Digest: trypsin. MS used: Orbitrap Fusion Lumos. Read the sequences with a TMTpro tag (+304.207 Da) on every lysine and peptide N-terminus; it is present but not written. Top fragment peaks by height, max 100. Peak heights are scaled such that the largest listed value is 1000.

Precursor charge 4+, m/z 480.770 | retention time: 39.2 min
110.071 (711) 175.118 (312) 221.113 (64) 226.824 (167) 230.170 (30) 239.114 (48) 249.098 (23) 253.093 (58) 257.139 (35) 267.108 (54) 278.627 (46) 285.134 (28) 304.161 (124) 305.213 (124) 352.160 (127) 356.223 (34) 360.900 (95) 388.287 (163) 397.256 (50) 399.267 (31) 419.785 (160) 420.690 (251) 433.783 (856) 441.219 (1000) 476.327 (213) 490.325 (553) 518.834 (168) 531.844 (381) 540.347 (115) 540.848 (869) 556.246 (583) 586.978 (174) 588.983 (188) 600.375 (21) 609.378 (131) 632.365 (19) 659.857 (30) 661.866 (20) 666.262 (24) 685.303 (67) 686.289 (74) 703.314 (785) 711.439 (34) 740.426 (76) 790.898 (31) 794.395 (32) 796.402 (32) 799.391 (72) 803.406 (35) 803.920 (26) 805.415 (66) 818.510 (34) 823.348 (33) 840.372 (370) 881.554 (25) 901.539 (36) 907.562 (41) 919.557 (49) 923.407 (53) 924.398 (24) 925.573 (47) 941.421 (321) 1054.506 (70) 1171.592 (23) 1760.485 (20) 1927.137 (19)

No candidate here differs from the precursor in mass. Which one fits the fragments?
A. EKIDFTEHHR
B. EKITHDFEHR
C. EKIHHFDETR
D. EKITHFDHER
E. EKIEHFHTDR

Best fit: D

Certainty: confident, 99%
Peak labels: y1 +R (175.12); y2 +E (304.16); y3 +H (441.22); y3^2 (221.11); y4 +D (556.25); y4^2 (278.63); y5 +F (703.31); y5^2 (352.16); y6 +H (840.37); y6^2 (420.69); y7 +T (941.42); y8 +I (1054.51); b2^2 +EK (433.78); b3^2 +I (490.33); b4^2 +T (540.85); b5^2 +H (609.38); b7^2 +FD (740.43); y5-H2O (685.30); y5-NH3 (686.29); y6-NH3 (823.35); y7-H2O (923.41); y7-NH3 (924.40); b4-H2O^2 (531.84); b5-H2O^2 (600.38); int. TH (239.11); int. HE-H2O (249.10); int. DH (253.09); int. HF-CO (257.14); int. HE (267.11); int. HF (285.13); Imm-H (110.07); cleaved tag (305.21)